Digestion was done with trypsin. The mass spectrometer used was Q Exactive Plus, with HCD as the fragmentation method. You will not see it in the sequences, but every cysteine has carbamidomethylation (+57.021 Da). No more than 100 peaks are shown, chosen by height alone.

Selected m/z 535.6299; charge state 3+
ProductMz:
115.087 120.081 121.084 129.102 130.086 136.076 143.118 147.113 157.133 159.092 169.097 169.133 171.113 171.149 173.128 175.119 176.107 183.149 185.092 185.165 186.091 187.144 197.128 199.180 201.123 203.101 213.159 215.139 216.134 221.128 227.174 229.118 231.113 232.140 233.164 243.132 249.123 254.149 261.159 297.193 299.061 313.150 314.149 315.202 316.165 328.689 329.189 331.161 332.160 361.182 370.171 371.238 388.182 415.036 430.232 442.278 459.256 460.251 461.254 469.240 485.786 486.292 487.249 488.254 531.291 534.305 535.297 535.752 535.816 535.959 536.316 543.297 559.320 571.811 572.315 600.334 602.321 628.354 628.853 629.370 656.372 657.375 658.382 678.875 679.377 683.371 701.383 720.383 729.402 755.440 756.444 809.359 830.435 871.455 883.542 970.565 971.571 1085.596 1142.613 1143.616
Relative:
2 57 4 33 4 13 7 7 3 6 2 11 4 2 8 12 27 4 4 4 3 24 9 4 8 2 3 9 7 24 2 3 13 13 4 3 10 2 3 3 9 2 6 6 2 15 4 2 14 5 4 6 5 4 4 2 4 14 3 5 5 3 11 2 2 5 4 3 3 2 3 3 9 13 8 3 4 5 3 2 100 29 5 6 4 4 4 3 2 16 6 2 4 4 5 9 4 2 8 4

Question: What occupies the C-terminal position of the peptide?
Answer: Arginine, i.e. R.

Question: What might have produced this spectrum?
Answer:
- FTTIGDSKVPVVEGR [90%]

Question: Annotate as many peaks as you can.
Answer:
  120.081 F immonium
  121.084 F immonium 13C
  143.118 internal IG-CO
  169.133 internal VP-CO
  171.113 internal IG
  175.119 y1
  185.092 internal TT-H2O
  187.144 internal TI-CO
  197.128 internal VP
  201.123 internal VE-CO
  203.101 internal TT
  215.139 internal TI
  216.134 internal SK
  221.128 a2
  229.118 internal VE
  231.113 b2-H2O
  232.140 y2
  249.123 b2
  297.193 internal SKV-H2O
  313.150 internal DSK-H2O
  315.202 internal SKV
  328.689 y6^2
  329.189 y6^2 13C
  331.161 internal DSK
  332.160 b3-H2O
  361.182 y3
  388.182 internal GDSK
  430.232 internal DSKV
  460.251 y4
  461.254 y4 13C
  485.786 y9^2
  486.292 y9^2 13C
  543.297 y10^2
  559.320 y5
  571.811 y11^2
  572.315 y11^2 13C
  628.354 y12^2
  628.853 y12^2 13C
  656.372 y6
  657.375 y6 13C
  658.382 y6 13C2
  678.875 y13^2
  679.377 y13^2 13C
  729.402 y14^2
  755.440 y7
  756.444 y7 13C
  883.542 y8
  970.565 y9
  971.571 y9 13C
  1085.596 y10
  1142.613 y11
  1143.616 y11 13C